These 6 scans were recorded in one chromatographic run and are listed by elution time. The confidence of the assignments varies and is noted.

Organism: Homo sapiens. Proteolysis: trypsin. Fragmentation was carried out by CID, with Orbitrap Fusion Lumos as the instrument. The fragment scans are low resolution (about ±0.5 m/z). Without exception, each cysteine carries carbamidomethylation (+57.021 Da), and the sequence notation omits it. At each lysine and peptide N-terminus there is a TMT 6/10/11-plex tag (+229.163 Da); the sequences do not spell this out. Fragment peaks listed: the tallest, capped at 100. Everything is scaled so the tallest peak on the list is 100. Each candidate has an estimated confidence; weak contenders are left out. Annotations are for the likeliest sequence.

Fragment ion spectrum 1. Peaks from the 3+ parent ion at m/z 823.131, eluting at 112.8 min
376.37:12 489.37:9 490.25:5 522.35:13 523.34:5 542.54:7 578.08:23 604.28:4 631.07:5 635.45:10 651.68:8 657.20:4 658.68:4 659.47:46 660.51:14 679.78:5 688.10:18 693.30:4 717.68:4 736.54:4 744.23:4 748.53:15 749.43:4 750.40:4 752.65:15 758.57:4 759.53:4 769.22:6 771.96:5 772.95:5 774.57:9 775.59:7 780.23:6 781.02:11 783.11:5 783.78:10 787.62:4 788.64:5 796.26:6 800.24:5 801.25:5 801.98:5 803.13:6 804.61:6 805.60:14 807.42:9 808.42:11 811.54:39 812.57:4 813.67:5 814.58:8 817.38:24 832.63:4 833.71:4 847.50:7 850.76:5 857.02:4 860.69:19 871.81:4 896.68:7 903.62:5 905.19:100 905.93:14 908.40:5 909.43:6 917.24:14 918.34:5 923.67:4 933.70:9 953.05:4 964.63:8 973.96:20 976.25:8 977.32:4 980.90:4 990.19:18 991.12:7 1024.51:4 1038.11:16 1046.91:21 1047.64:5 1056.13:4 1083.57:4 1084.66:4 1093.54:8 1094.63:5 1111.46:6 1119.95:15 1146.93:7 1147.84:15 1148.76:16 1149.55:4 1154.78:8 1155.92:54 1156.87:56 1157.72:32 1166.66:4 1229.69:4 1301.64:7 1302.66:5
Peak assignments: 376.37 [y1 +K], 489.37 [y2 +I], 659.47 [y4 +GI], 774.57 [y5 +N(deam)], 903.62 [y6 +E], 631.07 [y7^2 +K], 688.10 [y8^2 +N], 752.65 [y9^2 +E], 860.69 [y11^2 +SE], 917.24 [y12^2 +L], 973.96 [y13^2 +L], 522.35 [b2 +YE], 635.45 [b3 +L], 748.53 [b4 +L], 964.63 [b6 +SE], 1093.54 [b7 +E], 905.19 [b11^2], 933.70 [b12^2 +G], 990.19 [b13^2 +I], 1046.91 [b14^2 +I], 523.34 [b2 iso1], 660.51 [y4 iso1], 749.43 [b4 iso1], 1094.63 [b7 iso1]
Candidate sequences:
1. YELLSEENKEN(deam)GIIK (0.99)
Formula: C102[13C]12H186N21[15N]3O35; Bond coverage: 12 of 14; Protein match: Bromodomain adjacent to zinc finger domain protein 1A (BAZ1A, Q9NRL2); Protein positions: 1015-1029; Organism: Homo sapiens; Measured neutral mass: 2466.371 Da

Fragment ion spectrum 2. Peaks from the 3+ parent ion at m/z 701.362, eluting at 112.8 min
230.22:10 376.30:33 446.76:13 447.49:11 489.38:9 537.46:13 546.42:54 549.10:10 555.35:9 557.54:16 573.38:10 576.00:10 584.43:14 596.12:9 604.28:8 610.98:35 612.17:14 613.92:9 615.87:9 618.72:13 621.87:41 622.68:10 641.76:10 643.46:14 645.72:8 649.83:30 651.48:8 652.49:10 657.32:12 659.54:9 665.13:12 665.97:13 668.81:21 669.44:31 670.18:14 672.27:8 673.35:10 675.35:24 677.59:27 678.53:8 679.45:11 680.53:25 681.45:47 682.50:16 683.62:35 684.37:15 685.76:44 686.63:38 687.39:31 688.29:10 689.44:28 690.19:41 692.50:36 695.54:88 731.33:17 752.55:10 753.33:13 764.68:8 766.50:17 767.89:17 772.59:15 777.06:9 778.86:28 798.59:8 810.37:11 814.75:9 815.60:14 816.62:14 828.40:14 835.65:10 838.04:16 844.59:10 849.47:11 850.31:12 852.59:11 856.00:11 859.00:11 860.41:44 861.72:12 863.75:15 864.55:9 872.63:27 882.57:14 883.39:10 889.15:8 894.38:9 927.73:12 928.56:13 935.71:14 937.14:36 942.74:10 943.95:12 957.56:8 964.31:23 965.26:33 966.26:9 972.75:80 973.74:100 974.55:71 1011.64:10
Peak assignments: 376.30 [y1 +K], 489.38 [y2 +I], 546.42 [y3 +G], 675.35 [y4 +E], 772.59 [y5 +P], 935.71 [y6 +Y], 621.87 [y8^2 +E(na)R], 731.33 [b3 +WWE], 860.41 [b4 +E], 665.97 [b7^2 +E(na)RY], 778.86 [b9^2 +PE], 584.43 [b6^2 or b2-H2O], 695.54 [prec-H2O^3]
Candidate sequences:
1. WWEEERYPEGIK plus a sodium ion in place of a proton (+21.982 Da), site not determined (0.90)
Protein match: DNA topoisomerase 1 (TOP1, P11387); Protein positions: 205-216; Organism: Homo sapiens; Measured neutral mass: 2101.064 Da

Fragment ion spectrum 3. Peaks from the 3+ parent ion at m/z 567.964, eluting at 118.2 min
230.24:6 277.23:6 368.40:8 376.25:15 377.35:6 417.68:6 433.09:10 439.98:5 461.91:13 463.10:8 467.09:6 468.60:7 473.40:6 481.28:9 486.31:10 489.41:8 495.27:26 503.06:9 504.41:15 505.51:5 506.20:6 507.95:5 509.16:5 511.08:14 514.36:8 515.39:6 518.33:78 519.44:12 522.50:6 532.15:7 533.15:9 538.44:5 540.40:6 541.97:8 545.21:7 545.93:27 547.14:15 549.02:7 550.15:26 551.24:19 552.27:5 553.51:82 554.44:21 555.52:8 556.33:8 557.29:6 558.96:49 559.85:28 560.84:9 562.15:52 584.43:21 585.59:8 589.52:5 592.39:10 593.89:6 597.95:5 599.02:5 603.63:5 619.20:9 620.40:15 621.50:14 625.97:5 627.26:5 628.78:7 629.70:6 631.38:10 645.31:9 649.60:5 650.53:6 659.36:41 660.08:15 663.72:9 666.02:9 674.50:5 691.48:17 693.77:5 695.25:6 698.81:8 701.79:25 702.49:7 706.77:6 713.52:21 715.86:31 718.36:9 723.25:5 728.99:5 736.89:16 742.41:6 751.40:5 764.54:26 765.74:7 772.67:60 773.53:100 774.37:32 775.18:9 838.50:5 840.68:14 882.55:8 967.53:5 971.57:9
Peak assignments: 584.43 [y5], 713.52 [y6 +E], 433.09 [y7^2 +E(na)], 541.97 [y9^2 +AF], 666.02 [y11^2 +FT], 701.79 [y12^2 +A], 620.40 [b4], 691.48 [b5 +A], 838.50 [b6 +F], 659.36 [b10^2], 715.86 [b11^2 +L], 764.54 [b12^2 +P], 971.57 [b7-H2O], 495.27 [b7^2 or y4-H2O], 592.39 [y10^2 or a4], 562.15 [prec-H2O^3], 585.59 [y5 iso1]
Candidate sequences:
1. AAFTAFEEAQLPR, carrying a sodium ion in place of a proton (+21.982 Da) at an undetermined site (0.40)
Measured neutral mass: 1700.870 Da

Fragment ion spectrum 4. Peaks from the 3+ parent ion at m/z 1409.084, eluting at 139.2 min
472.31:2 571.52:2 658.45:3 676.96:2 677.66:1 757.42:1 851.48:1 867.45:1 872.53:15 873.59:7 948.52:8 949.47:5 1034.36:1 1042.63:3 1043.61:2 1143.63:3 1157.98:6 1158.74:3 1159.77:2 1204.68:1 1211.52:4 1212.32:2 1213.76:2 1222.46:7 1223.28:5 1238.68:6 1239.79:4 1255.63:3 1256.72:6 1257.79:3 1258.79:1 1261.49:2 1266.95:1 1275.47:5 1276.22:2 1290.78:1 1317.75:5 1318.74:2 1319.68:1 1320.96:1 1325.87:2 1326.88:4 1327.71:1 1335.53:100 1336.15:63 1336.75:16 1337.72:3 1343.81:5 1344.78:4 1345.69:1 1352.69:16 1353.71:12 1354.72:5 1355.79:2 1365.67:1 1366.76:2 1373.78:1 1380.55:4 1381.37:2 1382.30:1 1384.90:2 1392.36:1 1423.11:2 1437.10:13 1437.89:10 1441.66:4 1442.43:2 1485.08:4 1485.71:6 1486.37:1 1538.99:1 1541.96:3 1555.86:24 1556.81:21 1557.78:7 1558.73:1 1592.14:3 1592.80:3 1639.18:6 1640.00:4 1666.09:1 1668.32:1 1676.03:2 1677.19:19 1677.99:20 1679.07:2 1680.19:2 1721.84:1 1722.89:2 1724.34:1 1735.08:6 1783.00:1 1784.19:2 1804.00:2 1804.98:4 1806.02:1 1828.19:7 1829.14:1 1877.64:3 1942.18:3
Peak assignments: no assignments
Candidate sequences: no reliable match
Measured neutral mass: 4224.230 Da

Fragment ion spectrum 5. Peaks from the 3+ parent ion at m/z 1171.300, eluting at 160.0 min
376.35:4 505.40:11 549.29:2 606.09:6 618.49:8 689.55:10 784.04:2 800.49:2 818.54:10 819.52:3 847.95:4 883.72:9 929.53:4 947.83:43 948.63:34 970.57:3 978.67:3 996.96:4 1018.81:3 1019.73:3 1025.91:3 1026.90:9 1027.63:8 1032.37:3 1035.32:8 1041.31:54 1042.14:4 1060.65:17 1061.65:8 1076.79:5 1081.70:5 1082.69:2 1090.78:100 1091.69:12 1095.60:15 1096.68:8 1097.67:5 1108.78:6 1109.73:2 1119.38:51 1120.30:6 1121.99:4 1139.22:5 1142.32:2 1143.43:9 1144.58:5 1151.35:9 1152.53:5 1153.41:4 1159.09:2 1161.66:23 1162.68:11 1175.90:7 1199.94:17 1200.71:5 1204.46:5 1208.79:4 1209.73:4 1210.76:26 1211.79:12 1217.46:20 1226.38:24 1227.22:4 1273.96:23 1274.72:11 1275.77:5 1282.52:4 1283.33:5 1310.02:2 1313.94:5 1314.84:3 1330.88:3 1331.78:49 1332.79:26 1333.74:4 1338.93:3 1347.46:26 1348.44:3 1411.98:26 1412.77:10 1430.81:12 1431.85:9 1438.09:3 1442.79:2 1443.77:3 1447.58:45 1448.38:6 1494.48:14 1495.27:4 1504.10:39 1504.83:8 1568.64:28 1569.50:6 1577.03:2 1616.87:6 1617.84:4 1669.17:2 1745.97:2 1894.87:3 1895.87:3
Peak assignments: 376.35 [y1 +K], 505.40 [y2 +E], 618.49 [y3 +I], 689.55 [y4 +A], 818.54 [y5 +E], 1060.65 [y7 +LE], 1161.66 [y8 +T], 1331.78 [y10 +GL], 1430.81 [y11 +V], 1616.87 [y12 +W], 1745.97 [y13 +E], 1151.35 [y18^2], 1210.76 [b6], 606.09 [b6^2], 847.95 [b10^2], 883.72 [b11^2 +A], 1894.87 [b12 +E], 947.83 [b12^2], 1041.31 [b13^2 +W], 1090.78 [b14^2 +V], 1119.38 [b15^2 +G], 1175.90 [b16^2 +L], 1226.38 [b17^2 +T], 1347.46 [b19^2 +LE], 1411.98 [b20^2 +E], 1447.58 [b21^2 +A], 1504.10 [b22^2 +I], 1568.64 [b23^2 +E], 929.53 [y6-H2O], 1217.46 [b17-H2O^2], 1273.96 [b18-H2O^2], 819.52 [y5 iso1], 1061.65 [y7 iso1], 1162.68 [y8 iso1], 1211.79 [b6 iso1], 1332.79 [y10 iso1], 1431.85 [y11 iso1], 1617.84 [y12 iso1], 1895.87 [b12 iso1]
Candidate sequences:
1. YKEFAIPEEEAEWVGLTLEEAIEK with an M+1 precursor (0.99)
Formula: C154[13C]12H255N30[15N]3O49; Bond coverage: 14 of 23; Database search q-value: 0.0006; Protein match: Large ribosomal subunit protein bL28m (MRPL28, Q13084); Protein positions: 191-214; Organism: Homo sapiens; Measured neutral mass: 3510.878 Da (M+1 peak)

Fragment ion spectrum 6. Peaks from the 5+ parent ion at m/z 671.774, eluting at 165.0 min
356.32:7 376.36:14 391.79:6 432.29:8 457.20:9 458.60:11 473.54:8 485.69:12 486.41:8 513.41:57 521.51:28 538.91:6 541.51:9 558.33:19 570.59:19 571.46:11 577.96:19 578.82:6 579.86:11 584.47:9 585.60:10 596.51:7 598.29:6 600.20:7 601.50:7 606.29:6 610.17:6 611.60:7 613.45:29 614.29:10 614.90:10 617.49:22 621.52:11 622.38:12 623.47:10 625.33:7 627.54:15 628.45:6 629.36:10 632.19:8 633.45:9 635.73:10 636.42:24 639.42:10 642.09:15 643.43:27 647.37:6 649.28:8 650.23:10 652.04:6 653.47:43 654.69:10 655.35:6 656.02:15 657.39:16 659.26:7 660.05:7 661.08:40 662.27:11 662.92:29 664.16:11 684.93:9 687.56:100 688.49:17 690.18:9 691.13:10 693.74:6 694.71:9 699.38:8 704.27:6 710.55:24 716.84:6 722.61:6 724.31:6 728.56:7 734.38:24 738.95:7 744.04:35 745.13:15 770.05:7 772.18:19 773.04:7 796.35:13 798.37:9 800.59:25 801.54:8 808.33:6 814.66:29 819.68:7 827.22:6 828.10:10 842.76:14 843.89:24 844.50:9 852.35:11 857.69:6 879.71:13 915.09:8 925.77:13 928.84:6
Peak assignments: 798.37 [y6], 687.56 [y11^2], 744.04 [y12^2 +L], 879.71 [y15^2 +ASL], 653.47 [y17^3 +AQ], 800.59 [b6 or y13^2]
Candidate sequences:
1. ELAVSALGAIATAAQASLLPYFPAIMEHLR with an M+1 precursor (0.40)
Measured neutral mass: 3353.834 Da (M+1 peak)